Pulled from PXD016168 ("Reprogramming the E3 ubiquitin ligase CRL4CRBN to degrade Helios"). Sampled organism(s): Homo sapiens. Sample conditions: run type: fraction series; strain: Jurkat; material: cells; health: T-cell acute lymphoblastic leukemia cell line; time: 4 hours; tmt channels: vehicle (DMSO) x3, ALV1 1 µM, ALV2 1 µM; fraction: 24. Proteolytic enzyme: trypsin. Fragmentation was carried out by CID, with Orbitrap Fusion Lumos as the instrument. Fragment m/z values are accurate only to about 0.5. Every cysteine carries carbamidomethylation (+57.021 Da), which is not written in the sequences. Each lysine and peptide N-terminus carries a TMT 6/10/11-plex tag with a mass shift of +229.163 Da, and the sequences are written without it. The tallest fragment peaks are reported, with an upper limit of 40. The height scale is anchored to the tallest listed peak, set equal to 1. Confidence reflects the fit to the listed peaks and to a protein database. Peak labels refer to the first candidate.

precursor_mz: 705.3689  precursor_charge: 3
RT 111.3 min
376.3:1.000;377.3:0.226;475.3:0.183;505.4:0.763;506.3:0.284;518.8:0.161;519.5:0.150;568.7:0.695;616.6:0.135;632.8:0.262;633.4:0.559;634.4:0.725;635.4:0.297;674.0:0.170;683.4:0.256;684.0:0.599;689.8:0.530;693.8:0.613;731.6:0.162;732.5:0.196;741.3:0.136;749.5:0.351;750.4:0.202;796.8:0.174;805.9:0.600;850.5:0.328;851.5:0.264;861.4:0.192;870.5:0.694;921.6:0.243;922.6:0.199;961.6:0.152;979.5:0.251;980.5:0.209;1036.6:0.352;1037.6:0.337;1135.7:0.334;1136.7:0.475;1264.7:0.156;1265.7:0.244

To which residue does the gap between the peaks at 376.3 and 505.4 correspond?
The difference is 129.1, which corresponds to glutamate (E), residue mass 129.0.

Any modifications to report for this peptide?
Negative.

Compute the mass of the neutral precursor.
A neutral mass of 2113.085 Da follows from (m/z − 1.00728) × 3.

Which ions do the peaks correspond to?
mz,ion
376.3,y(1)
505.4,y(2)
634.4,y(3) or b(3)
568.7,b(8)++
1036.6,b(7)
749.5,y(4)
1135.7,b(8)
850.5,y(5)
506.3,y(2) 13C
632.8,b(9)++
683.4,b(10)++
979.5,y(6)
921.6,b(6)
377.3,y(1) 13C
750.4,y(4) 13C
518.8,b(7)++
1264.7,b(9)
961.6,y(6)-H2O
741.3,y(11)++ or b(11)++

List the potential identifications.
QYLSSLDVETDEEK
Match confidence: 99%

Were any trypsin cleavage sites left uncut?
It has none.

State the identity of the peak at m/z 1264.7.
For m/z 1264.7, the assignment is b(9): the first 9 residues (QYLSSLDVE), charge 1+.

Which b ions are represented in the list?
b6, b7, b8, b9 and b10.

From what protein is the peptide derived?
Rap guanine nucleotide exchange factor 6 (RAPGEF6, Q8TEU7), residues 1113 to 1126.